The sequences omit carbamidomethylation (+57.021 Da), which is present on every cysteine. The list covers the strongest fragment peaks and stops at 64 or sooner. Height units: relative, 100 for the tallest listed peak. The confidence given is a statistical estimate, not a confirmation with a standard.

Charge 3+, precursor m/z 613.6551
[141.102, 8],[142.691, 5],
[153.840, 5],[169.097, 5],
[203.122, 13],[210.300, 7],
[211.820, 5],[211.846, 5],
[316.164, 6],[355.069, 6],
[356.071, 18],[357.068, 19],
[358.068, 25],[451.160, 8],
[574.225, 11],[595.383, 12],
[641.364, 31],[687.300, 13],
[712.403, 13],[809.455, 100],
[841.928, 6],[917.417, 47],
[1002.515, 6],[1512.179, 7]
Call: MVLHSFSDLPAFFSLK (prob. 90%)
Modified residues: none
Chemical formula: C88H131N19O22S
Calculated mass: 1837.9437 Da
Precursor error: -0.1 ppm
Bonds covered: 4 of 15
Protein match: Xylose isomerase domain-containing protein, TIM barrel (NVIE_017840, A0A060HSB1)
Neutral mass: 1837.943 Da
Residues whose order the peaks leave open: M1-D8, F12-K16
Annotation:
- y5, 641.36
- y6, 712.40
- y7, 809.46
- b8, 917.42
- a2, 203.12
- int(PA-CO), 141.10
- int(PA), 169.10
- int(PAF), 316.16

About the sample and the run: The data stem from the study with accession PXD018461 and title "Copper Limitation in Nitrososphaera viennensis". Sample source (organism): Nitrososphaera viennensis EN76. The sample: strain: EN76; material: cells; treatment: copper limitation (TETA chelator); time: 13 days; extract: TRIzol protein extract. Cleavage enzyme: trypsin. Instrument for these spectra: Q Exactive Plus. The software merged each recognised isotope cluster into one peak at charge 1.